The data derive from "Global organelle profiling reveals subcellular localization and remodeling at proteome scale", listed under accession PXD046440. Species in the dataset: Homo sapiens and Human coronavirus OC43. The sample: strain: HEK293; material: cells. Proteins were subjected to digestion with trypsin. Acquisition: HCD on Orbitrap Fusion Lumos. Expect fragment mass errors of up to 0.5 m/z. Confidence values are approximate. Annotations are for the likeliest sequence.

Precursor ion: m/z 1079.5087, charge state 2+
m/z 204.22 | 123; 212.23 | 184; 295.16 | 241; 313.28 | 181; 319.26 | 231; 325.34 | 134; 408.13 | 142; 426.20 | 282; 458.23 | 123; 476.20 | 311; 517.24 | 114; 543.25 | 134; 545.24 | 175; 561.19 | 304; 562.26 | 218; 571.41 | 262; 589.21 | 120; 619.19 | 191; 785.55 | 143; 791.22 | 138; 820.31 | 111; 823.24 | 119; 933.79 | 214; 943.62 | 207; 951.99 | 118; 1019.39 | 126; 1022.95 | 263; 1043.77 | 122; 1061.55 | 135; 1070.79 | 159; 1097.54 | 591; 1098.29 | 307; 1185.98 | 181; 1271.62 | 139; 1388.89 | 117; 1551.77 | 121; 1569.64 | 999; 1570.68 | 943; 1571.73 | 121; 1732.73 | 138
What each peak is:
- y2+ +HY, 319.26
- y6+, 619.19
- y10+, 943.62
- y12+ +PG, 1097.54
- y14+ +SS, 1271.62
- y17+ +PNS, 1569.64
- y17++, 785.55
- y18+ +Y, 1732.73
- y21++ +PNT, 1022.95
- b3+ +LPN, 325.34
- b4+ +T, 426.20
- b5+ +Y, 589.21
- b10+, 1061.55
- y5-NH3+, 545.24
- y17-H2O+, 1551.77
- b4-H2O+, 408.13
- b5-H2O+, 571.41
- a5+, 561.19
- precursor-H2O++, 1070.79
- y17+ iso1, 1570.68
Shortlist:
  LPNTYPNSSSPGPGGLGGSVHY (very likely, 90%)
Mods: none | Calculated monoisotopic mass: 2157.0127 Da | Specificity: one end was not made by the enzyme | Order taken from the database: P2-N3, P6-S8, P11-G12, P13-L16, G17-V20, H21-Y22